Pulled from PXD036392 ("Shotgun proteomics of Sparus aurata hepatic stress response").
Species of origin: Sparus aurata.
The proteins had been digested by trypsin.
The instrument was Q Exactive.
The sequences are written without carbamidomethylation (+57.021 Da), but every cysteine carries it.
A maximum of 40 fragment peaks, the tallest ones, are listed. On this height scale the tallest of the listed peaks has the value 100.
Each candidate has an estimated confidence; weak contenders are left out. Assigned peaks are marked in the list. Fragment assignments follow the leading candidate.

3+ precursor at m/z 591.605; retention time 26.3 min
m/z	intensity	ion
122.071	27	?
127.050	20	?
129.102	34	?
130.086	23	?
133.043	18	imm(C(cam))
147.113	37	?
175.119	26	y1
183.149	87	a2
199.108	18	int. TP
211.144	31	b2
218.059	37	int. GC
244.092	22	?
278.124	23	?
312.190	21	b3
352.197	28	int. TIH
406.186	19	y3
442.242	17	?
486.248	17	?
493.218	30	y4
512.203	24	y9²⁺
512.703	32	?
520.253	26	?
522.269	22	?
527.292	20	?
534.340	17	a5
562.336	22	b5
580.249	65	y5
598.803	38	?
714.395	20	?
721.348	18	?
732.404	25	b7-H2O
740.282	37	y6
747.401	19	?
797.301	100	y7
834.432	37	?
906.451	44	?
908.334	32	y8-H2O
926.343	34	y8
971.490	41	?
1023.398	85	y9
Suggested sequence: PITIHSTPEGCSSACR (confidence 99%)
Modifications: only the fixed ones
Chemical formula: C71H117N23O26S2
Bond coverage: 11 of 15
Taxon: Sparus aurata
Measured neutral mass: 1771.793 Da